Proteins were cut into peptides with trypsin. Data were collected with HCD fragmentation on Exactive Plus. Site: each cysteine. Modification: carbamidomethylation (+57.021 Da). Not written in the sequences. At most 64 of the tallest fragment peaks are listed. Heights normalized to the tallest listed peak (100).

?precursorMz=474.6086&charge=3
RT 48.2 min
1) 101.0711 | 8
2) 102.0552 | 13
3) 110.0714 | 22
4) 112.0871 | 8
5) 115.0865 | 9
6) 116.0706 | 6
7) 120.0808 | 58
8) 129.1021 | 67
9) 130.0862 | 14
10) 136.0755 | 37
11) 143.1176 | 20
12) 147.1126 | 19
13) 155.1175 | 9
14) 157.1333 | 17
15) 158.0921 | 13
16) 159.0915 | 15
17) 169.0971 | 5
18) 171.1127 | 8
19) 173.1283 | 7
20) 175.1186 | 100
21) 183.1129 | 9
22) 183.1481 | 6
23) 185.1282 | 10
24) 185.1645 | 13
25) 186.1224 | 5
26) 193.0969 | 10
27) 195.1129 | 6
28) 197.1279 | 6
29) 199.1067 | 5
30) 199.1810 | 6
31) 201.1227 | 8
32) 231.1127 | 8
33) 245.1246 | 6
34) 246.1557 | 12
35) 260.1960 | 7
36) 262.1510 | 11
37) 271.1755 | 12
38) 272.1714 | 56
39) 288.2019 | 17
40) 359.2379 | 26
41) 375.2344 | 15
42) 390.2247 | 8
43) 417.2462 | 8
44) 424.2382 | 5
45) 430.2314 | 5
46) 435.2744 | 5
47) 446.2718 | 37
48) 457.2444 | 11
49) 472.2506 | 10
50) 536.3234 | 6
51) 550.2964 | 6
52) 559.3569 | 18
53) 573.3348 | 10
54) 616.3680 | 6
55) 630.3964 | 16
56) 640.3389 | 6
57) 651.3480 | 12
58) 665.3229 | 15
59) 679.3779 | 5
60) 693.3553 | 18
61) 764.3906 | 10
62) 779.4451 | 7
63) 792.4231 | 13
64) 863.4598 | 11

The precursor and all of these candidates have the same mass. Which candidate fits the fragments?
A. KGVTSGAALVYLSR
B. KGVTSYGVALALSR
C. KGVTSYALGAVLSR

B, namely KGVTSYGVALALSR. b and y ions matched in the spectrum: 4 for A, 10 for B and 4 for C.

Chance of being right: 0.99
What each peak is: [(112.09, "immonium R-NH3"), (136.08, "immonium Y"), (158.09, "y1-NH3"), (169.10, "b2-NH3"), (175.12, "y1"), (186.12, "b2"), (245.12, "y2-NH3"), (262.15, "y2"), (271.18, "y5-H2O++"), (375.23, "y3"), (446.27, "y4"), (559.36, "y5"), (630.40, "y6"), (693.36, "b7"), (792.42, "b8"), (863.46, "b9")]